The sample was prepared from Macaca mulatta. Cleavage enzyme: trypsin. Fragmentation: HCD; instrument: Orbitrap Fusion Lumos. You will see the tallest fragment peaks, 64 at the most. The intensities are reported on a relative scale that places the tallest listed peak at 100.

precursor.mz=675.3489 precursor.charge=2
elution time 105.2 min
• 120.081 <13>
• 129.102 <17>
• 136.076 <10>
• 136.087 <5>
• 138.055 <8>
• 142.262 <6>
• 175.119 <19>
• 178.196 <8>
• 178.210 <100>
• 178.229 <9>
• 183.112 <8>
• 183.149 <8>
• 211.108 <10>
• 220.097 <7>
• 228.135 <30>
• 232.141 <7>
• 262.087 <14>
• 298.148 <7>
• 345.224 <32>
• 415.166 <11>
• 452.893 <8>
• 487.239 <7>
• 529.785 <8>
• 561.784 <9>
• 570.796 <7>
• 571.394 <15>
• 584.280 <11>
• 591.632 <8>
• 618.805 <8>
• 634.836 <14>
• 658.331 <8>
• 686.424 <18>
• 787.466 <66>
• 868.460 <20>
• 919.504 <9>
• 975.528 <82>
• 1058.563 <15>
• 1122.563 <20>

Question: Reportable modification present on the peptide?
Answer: Yes, the peptide carries oxidation on M3.

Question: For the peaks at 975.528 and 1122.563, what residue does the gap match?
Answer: gap=147.035; residue=methionine (M) with oxidation; residue mass=147.035

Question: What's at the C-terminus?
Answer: R, that is, arginine.

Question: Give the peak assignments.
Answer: y1+ +R (175.12), y3+ +GL (345.22), y5+ +LL (571.39), y6+ +D (686.42), y7+ +T (787.47), y9+ +GM (975.53), y10+ +M[Oxidation] (1122.56), y10++ (561.78), y11++ +N (618.81), b2+ +LN (228.14), y10-CH4SO+ (1058.56), y10-CH4SO++ (529.79), b2-NH3+ (211.11), b4-NH3+ (415.17), internal NM[Oxidation] (262.09)

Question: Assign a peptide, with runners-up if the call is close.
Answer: LNM[Oxidation]GMTDLLGLR (firm, 99%)

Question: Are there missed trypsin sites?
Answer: Missed sites: 0.

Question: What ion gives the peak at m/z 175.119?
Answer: The ion y1+ gives the peak at m/z 175.119; it corresponds to the last residue (R), charge 1+.